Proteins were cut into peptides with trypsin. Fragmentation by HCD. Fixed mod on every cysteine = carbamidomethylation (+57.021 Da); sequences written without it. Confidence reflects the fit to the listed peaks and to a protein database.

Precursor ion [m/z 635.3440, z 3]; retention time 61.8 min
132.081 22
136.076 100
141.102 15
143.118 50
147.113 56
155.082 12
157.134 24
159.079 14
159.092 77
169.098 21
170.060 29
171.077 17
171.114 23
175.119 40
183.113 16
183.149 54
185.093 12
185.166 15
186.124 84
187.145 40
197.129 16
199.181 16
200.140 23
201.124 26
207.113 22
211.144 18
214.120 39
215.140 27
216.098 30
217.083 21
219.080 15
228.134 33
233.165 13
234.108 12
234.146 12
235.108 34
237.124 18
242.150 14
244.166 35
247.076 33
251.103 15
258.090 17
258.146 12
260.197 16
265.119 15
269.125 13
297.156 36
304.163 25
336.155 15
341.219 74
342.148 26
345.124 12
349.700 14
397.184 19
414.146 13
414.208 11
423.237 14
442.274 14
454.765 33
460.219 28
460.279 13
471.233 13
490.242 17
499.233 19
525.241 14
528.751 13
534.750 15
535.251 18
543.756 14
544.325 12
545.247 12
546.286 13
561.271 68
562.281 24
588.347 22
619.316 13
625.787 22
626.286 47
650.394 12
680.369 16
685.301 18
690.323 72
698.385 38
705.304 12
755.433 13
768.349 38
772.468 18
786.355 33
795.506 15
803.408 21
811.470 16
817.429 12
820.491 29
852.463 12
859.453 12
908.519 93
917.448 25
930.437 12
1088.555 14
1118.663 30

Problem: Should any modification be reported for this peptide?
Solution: None.

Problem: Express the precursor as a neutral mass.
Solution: First m/z − 1.00728, then × 3: 1903.010 Da.

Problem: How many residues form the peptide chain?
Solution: Length: 16 residues.

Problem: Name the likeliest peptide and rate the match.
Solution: WPTNWTPIPIHTLAEK (confident)

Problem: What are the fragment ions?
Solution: y1 (147.11), imm W (159.09), y2-H2O (258.15), y6++ (349.70), int HTLA (423.24), y4-H2O (442.27), y8++ (454.77), y4 (460.28), a4 (471.23), b4 (499.23), y6-H2O (680.37), b5 (685.30), y6 (698.39), b6-H2O (768.35), b6 (786.36), y7 (811.47), y15++ (859.45), y8 (908.52), y10 (1118.66)

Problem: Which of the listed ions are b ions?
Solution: b4, b5 and b6.